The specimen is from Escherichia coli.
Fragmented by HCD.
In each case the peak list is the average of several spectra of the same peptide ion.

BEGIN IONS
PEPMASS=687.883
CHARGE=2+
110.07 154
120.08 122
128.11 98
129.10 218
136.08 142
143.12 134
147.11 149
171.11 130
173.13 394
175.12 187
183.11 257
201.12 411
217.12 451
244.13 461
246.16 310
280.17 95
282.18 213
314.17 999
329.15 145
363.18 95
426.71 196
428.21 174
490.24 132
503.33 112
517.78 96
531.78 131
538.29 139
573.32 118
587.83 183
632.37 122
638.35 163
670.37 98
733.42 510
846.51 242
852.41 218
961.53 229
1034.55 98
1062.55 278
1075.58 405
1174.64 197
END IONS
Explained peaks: {"147.11": "y1 +K", "503.33": "y4 +TVR", "632.37": "y5 +E", "733.42": "y6 +T", "846.51": "y7 +I", "961.53": "y8 +D", "1075.58": "y9 +N", "538.29": "y9++", "1174.64": "y10 +V", "587.83": "y10++", "638.35": "y11++ +T", "201.12": "b2 +VT", "129.10": "y1-H2O", "183.11": "b2-H2O", "282.18": "b3-H2O", "173.13": "a2", "329.15": "VND internal"}
Suggested sequence: VTVNDITETVRK (prob. 0.99)
PTMs: none; Molecular formula: C58H103N17O21; Calculated mass: 1373.7514 Da; Share of listed intensity explained: 45%; Protein: 2',3'-cyclic-nucleotide 2'-phosphodiesterase/3'-nucleotidase (cpdB, P08331); Species: Escherichia coli; Residues the ladder does not order: T9-R11